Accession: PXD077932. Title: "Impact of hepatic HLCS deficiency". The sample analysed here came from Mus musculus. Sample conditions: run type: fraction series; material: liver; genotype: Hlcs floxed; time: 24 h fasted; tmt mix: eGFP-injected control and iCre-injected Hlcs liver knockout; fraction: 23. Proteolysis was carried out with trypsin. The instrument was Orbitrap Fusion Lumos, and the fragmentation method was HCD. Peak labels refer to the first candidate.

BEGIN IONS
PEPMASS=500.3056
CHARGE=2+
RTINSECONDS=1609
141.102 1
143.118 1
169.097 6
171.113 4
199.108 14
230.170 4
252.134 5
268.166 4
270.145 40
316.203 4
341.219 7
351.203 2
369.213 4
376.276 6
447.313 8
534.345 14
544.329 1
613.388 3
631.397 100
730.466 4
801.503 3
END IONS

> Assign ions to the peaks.
mz,ion
631.397,y4
270.145,b3
199.108,b2
534.345,y3
447.313,y2
341.219,a4
376.276,y1
169.097,internal PA
252.134,b3-H2O
316.203,y4 2+
171.113,a2
230.170,intact tag
369.213,b4
268.166,internal PAV
730.466,y5
801.503,y6
613.388,y4-H2O
351.203,b4-H2O
141.102,internal PA-CO

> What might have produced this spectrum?
TPAVPSAK[+229.1629]
Certainty: 99%
Also possible: none

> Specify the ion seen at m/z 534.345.
The peak at m/z 534.345 belongs to y3, i.e. the last 3 residues (SAK), charge 1+.

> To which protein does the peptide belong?
Alpha-methylacyl-CoA racemase (Amacr, O09174), residues 333 to 340.